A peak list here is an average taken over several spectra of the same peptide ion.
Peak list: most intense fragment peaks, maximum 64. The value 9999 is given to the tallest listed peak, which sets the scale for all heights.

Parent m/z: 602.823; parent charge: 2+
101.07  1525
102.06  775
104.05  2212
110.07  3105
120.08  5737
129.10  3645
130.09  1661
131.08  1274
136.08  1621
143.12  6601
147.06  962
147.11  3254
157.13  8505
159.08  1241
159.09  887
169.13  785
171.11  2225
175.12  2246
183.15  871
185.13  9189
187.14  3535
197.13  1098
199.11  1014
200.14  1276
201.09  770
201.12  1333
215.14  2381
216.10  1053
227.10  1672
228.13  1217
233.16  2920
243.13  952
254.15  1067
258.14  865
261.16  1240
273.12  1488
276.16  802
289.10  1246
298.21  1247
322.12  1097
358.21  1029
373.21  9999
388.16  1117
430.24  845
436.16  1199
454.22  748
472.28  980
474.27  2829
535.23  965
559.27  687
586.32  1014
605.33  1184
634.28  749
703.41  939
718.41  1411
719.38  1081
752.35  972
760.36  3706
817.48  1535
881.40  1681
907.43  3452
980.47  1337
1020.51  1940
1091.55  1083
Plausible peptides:
1. IALFC[Propionamide]NVPEK	very high
PTMs: propionamide on C5
Formula: C55H89N13O15S
Calculated monoisotopic mass: 1203.6322 Da
Intensity explained: 57%
Cleavages seen: 9 of 9
Protein's organism: Escherichia coli
Order taken from the database: none
Peak annotations:
- y1+, 147.11
- y2+, 276.16
- y3+, 373.21
- y4+, 472.28
- y5+, 586.32
- y6+, 760.36
- y7+, 907.43
- y7++, 454.22
- y8+, 1020.51
- y9+, 1091.55
- b2+, 185.13
- b3+, 298.21
- y1-H2O+, 129.10
- y1-NH3+, 130.09
- y2-H2O+, 258.14
- a2+, 157.13
- internal VP-CO, 169.13
- internal VP, 197.13
- internal PE-CO, 199.11
- internal PE, 227.10
- internal LF-CO, 233.16
- internal LF, 261.16
- internal C[Propionamide]N, 289.10
- internal FC[Propionamide], 322.12
- internal C[Propionamide]NV, 388.16
- internal FC[Propionamide]N, 436.16
- internal FC[Propionamide]NV, 535.23
- Imm-E, 102.06
- Imm-F, 120.08

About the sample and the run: Sampled organism(s): Escherichia coli. Fragmentation: HCD.